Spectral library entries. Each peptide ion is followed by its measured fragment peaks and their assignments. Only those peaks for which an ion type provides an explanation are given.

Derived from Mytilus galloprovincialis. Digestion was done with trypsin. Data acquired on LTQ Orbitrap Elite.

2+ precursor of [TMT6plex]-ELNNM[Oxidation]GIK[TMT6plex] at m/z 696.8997
230.170 100 tag ion
331.217 26 a(1)
359.212 79 b(1)
376.274 43 y(1)
489.358 12 y(2)
546.380 24 y(3)
558.344 15 a(3)
586.338 42 b(3)
790.437 6 y(5)-NH3
807.458 33 y(5)
847.420 26 b(5)
904.438 40 b(6)
1017.518 33 b(7)
1034.585 34 y(7)
Probability: 98%

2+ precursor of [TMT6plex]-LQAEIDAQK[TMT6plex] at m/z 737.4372
102.054 3 E immonium
230.170 100 tag ion
315.260 17 a(1)
343.254 31 b(1)
376.276 17 y(1)
443.316 3 a(2)
471.313 28 b(2)
504.335 9 y(2)
514.354 4 a(3)
542.350 12 b(3)
558.344 3 y(3)-NH3
575.372 34 y(3)
671.392 31 b(4)
690.398 17 y(4)
784.474 10 b(5)
803.483 12 y(5)
899.504 49 b(6)
914.512 2 y(6)-H2O
932.517 10 y(6)
970.533 4 b(7)
1003.566 15 y(7)
1131.617 11 y(8)
Probability: 99%

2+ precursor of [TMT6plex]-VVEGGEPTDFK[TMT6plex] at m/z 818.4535
230.171 100 tag ion
301.244 38 a(1)
329.239 46 b(1)
376.276 20 y(1)
400.313 4 a(2)
428.308 24 b(2)
523.345 53 y(2)
529.353 7 a(3)
557.348 20 b(3)
614.371 8 b(4)
638.372 10 y(3)
671.395 17 b(5)
772.441 28 a(6)
800.438 39 b(6)
836.472 62 y(5)
897.483 5 b(7)
965.518 5 y(6)
1061.552 5 y(8)-H2O
1079.564 18 y(8)
1095.543 7 b(9)-H2O
1113.564 28 b(9)
1208.595 18 y(9)
1307.670 13 y(10)
Probability: 99%

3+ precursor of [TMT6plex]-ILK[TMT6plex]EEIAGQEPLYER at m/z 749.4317
136.076 19 Y immonium
175.119 23 y(1)
230.171 100 tag ion
315.260 24 a(1)
343.255 38 b(1)
456.340 23 b(2)
467.227 9 y(3)
536.349 6 b(5)++
660.335 14 y(5)-NH3
677.365 57 y(5)
806.403 6 y(6)
991.485 24 y(8)
1062.517 38 y(9)
1175.599 22 y(10)
1304.635 20 y(11)
1433.679 15 y(12)
Probability: 99%